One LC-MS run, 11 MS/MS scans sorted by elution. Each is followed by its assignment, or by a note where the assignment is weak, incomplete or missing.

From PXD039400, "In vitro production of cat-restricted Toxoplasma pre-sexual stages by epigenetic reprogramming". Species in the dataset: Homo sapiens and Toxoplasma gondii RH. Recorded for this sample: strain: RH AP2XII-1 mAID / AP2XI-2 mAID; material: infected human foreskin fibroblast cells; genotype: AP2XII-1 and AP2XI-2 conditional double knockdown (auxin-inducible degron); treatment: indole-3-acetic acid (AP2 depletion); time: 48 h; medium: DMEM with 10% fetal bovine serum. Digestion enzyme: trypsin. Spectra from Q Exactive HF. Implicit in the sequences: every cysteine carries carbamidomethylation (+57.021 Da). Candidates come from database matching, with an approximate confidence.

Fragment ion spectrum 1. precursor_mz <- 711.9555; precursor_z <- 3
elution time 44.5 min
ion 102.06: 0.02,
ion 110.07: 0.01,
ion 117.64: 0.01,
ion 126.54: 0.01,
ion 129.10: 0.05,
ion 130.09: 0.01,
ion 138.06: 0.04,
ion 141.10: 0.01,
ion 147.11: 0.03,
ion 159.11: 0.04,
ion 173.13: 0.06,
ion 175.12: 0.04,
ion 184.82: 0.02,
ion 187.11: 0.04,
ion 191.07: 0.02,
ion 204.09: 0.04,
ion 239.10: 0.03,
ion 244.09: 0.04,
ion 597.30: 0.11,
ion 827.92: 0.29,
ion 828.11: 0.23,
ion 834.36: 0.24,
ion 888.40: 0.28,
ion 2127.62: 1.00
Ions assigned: no assignments
Possible peptides: not identified

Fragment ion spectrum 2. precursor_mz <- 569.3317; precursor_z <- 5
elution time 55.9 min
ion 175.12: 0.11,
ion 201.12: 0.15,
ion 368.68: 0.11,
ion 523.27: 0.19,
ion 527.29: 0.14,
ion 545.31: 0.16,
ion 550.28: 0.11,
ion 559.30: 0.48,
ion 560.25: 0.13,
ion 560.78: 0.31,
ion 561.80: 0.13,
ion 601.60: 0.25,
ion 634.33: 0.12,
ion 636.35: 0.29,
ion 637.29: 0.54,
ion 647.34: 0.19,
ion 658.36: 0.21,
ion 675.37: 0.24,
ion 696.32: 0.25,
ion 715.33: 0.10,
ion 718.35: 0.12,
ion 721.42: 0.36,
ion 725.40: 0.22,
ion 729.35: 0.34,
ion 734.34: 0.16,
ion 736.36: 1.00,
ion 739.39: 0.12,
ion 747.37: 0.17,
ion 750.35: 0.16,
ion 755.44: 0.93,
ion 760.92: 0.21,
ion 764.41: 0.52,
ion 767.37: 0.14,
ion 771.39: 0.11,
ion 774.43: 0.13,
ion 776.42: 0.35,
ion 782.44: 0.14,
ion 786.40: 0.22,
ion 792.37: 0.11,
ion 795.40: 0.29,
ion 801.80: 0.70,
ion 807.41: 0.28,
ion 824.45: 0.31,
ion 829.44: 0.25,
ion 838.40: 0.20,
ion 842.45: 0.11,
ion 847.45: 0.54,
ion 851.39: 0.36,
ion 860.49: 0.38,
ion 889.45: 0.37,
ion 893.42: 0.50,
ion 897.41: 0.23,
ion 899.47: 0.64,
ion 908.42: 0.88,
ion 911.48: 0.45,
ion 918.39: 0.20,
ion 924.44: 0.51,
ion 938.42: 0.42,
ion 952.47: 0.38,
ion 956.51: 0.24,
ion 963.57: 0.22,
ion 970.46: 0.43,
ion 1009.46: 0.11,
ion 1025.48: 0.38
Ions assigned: no assignments
Possible peptides: not identified

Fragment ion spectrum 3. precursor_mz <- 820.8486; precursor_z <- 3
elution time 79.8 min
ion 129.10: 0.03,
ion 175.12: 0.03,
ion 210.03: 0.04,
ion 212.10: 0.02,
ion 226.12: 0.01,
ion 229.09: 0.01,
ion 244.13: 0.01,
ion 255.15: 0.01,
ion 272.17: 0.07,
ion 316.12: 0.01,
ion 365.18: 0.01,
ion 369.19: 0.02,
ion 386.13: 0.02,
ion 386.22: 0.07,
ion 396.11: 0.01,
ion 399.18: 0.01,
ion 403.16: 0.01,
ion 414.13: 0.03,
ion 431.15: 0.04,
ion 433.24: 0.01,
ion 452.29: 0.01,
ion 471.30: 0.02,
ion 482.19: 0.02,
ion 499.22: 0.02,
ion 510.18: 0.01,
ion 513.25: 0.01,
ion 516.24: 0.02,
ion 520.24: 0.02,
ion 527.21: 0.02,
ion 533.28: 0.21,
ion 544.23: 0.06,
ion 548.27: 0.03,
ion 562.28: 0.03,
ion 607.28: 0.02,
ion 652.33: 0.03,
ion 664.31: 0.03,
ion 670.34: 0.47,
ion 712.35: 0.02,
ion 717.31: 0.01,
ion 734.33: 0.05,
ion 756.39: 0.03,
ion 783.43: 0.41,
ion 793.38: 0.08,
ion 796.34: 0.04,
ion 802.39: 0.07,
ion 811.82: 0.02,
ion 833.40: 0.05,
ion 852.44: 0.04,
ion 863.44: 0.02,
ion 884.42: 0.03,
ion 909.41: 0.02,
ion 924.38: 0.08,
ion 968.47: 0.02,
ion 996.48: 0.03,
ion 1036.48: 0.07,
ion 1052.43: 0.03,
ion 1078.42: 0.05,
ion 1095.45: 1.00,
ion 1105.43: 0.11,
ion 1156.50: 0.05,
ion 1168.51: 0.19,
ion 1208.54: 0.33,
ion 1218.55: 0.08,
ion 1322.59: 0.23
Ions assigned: no assignments
Possible peptides: no reliable match

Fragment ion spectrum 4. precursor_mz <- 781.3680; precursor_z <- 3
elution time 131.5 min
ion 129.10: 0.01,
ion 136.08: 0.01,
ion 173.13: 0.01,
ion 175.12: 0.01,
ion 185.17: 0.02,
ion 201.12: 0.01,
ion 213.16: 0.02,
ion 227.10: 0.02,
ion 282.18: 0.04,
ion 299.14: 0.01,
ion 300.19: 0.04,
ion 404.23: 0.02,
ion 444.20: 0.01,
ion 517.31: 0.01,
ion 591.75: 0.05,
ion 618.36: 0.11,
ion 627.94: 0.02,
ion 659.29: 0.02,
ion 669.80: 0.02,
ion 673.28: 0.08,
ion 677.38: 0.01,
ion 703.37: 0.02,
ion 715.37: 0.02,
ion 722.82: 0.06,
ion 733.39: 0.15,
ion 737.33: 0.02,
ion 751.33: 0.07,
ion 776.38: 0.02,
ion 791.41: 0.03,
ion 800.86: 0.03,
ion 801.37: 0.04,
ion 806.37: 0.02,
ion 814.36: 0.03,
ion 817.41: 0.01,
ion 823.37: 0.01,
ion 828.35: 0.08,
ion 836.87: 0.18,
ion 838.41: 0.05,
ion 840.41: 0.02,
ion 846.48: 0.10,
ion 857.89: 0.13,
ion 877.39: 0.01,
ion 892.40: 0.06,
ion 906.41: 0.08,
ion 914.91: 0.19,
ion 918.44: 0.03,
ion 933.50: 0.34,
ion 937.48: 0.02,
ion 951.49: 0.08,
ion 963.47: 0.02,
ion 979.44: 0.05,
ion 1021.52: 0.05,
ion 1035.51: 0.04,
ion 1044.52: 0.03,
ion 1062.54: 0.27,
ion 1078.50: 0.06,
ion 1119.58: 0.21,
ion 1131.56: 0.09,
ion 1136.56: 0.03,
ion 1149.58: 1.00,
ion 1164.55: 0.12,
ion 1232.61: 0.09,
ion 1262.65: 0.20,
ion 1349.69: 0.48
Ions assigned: 129.10 is a2 | 136.08 is imm. Y | 669.80 is b12^2 | 751.33 is b13^2 | 776.38 is b8 | 800.86 is b14^2 | 857.89 is b15^2 | 906.41 is b16-17^2 | 914.91 is b16^2
Possible peptides:
#1 GVPADAQHHYFDYVNNPEVLG - 70%
Probable co-eluting peptide: VLSISESIDTIQTR (2+, m/z 781.43): 175.12 is y1 | 213.16 is b2 | 300.19 is b3 | 404.23 is y3 | 618.36 is y5 | 733.39 is y6 | 933.50 is y8 | 1062.54 is y9 | 1149.58 is y10 | 1262.65 is y11 | 1349.69 is y12

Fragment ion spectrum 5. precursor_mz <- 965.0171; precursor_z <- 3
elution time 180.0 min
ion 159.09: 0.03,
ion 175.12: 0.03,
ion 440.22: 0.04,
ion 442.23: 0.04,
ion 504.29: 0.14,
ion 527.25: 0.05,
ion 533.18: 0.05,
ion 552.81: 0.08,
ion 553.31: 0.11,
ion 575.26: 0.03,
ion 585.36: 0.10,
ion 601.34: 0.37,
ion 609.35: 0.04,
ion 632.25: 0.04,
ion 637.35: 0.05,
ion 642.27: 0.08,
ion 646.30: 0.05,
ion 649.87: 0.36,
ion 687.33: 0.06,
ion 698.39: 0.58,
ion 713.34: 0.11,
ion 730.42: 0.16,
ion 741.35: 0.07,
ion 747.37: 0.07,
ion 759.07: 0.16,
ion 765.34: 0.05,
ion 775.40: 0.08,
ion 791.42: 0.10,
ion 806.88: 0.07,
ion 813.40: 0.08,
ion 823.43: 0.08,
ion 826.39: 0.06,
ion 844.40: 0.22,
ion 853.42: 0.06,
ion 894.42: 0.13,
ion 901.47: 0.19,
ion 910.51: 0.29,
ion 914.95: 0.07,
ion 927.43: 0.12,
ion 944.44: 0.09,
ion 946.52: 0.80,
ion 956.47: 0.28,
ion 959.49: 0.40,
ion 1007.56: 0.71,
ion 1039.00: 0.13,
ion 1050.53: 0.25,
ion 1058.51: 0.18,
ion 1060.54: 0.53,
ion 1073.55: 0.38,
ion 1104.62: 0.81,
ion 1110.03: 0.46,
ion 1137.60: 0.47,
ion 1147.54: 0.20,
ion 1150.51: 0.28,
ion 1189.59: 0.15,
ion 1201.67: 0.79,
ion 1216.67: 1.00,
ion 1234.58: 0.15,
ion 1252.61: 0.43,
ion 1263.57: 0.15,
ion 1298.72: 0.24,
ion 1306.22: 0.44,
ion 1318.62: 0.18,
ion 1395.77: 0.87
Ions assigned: no assignments
Possible peptides: no confident match

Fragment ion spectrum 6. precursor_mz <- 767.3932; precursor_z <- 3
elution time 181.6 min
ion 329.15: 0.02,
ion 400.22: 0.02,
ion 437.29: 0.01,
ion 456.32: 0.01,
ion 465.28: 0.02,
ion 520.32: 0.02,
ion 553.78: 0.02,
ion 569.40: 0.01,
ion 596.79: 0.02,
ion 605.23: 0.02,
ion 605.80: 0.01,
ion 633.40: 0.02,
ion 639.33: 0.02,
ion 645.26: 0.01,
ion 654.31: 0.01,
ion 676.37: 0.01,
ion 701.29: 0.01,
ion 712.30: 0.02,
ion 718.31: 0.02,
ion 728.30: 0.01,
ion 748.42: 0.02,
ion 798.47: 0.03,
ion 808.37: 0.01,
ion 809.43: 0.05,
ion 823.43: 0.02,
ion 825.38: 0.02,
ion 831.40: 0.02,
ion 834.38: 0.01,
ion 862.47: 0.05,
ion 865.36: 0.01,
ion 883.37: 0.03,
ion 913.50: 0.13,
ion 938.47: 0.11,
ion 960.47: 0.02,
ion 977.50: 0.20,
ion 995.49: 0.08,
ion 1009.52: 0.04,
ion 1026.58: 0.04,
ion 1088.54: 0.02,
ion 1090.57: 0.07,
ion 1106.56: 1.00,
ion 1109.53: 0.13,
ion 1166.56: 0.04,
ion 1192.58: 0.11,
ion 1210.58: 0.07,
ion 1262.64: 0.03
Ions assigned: no assignments
Possible peptides: none found
Seems to contain ions of: AEAGVPAEFSIWTR (2+, m/z 767.39): 329.15 is b4 | 809.43 is y6 | 938.47 is y7 | 1009.52 is y8 | 1106.56 is y9

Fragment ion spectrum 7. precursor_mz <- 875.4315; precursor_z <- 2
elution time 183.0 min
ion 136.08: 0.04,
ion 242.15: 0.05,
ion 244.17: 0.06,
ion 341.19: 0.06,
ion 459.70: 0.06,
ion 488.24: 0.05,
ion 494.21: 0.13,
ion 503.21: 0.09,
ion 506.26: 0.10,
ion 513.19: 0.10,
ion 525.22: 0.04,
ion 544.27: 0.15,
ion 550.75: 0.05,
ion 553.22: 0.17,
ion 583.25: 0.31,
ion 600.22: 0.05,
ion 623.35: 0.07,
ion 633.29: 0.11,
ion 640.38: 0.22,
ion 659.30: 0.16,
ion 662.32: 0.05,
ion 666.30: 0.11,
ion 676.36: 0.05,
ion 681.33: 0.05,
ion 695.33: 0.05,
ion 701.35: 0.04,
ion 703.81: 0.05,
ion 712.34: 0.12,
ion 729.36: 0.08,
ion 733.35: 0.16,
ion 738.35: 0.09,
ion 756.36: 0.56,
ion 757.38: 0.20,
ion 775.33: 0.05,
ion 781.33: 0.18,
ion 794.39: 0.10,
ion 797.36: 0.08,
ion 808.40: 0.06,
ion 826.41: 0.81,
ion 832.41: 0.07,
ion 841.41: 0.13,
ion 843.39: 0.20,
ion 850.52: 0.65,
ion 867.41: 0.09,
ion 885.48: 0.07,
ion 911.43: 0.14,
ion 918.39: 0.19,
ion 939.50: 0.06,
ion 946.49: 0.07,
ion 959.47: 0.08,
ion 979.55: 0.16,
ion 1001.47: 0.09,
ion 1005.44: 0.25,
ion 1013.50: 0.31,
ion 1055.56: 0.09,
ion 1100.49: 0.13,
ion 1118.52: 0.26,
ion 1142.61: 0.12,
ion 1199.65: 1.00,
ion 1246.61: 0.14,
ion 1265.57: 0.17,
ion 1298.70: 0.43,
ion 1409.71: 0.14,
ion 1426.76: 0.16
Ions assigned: 136.08 is imm. Y | 244.17 is y2 | 712.34 is y6-17 | 729.36 is y6 | 808.40 is y7-18 | 826.41 is y7 | 939.50 is y8 | 1246.61 is y11
Possible peptides:
#1 ASMTLSGYLPPLCDPK - 65%

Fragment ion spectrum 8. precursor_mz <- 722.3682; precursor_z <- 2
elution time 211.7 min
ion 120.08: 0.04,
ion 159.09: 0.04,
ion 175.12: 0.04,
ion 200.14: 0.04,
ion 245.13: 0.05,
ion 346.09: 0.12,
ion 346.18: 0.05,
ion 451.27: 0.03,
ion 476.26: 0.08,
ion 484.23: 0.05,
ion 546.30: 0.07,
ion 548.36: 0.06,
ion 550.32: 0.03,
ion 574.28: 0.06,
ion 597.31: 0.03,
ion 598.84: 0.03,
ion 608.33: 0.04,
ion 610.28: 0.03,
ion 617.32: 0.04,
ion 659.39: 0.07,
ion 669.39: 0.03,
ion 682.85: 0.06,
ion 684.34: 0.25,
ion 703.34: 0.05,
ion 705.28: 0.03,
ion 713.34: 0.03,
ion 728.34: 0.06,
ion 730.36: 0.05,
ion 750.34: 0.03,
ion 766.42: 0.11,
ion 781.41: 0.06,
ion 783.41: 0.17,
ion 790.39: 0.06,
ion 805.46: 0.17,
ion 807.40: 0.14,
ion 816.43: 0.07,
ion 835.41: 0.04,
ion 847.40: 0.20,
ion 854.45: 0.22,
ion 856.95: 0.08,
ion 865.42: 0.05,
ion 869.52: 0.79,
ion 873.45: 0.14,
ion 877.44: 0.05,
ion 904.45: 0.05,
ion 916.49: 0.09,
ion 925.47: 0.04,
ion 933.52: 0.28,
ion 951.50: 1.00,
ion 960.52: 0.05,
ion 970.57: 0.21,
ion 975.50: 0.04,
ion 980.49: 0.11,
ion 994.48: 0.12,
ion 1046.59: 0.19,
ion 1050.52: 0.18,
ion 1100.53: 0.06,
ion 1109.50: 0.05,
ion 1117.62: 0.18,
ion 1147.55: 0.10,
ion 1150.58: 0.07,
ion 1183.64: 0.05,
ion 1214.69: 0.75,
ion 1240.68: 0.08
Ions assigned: no assignments
Possible peptides: no peptide assigned
Seems to contain ions of: SLLHVACAAGHLQAADFLLR (3+, m/z 721.72): 175.12 is y1 | 451.27 is b4 | 548.36 is y4 | 781.41 is b7 | 805.46 is y7 | 933.52 is y8 | 1240.68 is y11

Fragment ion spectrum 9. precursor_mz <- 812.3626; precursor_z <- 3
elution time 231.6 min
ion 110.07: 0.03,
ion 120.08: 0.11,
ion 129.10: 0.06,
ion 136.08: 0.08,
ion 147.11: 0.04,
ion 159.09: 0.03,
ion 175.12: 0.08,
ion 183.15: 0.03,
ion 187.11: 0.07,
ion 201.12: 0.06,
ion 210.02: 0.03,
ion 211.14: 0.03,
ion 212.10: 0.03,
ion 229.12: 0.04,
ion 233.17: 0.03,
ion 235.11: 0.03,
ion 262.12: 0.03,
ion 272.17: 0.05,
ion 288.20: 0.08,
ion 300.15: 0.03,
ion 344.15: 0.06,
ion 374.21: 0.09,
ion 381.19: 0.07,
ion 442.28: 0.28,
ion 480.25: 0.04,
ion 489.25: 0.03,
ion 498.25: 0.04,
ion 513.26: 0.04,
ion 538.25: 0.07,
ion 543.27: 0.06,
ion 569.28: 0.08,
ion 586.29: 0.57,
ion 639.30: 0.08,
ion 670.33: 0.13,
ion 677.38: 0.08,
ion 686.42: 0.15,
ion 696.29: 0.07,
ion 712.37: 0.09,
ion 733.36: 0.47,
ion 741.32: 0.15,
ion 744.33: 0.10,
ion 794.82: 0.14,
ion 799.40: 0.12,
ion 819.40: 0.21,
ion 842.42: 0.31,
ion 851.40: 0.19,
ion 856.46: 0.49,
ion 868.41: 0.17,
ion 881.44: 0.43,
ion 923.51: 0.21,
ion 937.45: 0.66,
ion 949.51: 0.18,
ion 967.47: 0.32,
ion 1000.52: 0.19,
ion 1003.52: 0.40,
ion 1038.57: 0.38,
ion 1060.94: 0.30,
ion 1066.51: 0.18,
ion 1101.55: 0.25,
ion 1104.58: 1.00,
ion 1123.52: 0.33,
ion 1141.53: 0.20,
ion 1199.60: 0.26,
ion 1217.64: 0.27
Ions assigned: no assignments
Possible peptides: unidentified

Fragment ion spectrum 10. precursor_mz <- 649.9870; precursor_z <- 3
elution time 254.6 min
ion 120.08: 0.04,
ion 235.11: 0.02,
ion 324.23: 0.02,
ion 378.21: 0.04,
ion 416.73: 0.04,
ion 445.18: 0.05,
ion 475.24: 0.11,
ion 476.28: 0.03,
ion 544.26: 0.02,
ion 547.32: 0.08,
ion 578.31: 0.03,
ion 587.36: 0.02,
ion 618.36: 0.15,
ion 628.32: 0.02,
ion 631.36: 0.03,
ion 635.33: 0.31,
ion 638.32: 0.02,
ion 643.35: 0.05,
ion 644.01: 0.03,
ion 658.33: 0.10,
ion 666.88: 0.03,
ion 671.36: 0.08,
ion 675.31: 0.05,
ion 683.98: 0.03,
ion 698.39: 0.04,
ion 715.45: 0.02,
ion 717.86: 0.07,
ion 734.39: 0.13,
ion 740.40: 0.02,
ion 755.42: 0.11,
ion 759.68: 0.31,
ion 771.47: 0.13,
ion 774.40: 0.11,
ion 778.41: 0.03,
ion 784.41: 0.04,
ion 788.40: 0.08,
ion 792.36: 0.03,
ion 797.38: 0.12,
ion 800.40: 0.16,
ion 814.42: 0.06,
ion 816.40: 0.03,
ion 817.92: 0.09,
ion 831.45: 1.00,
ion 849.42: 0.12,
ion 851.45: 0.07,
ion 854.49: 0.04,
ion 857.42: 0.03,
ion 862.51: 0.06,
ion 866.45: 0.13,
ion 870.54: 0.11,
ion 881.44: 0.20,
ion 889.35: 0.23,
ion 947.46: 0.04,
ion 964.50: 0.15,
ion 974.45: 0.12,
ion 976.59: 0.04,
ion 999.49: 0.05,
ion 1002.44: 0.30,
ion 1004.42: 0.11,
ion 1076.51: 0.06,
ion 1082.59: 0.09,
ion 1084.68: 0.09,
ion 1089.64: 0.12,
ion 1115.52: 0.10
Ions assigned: no assignments
Possible peptides: unidentified

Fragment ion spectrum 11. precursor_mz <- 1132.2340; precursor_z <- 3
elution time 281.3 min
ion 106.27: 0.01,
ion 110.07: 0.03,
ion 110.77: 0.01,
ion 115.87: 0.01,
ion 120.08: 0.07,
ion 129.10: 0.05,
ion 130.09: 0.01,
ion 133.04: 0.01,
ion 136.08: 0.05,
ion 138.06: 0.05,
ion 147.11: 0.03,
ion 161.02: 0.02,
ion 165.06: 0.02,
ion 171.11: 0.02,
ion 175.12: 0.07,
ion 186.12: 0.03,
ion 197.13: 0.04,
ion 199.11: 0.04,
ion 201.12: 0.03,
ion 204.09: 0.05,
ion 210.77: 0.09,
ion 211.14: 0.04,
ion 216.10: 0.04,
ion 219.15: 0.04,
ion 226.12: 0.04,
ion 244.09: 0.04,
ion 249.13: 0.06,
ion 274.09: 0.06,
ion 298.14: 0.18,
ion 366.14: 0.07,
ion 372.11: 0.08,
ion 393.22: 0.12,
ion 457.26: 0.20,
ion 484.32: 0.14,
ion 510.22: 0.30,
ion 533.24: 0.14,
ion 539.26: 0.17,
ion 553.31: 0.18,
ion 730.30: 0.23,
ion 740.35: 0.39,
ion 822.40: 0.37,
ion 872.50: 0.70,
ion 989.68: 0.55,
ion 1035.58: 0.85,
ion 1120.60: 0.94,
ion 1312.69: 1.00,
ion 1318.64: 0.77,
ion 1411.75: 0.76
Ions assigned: no assignments
Possible peptides: unknown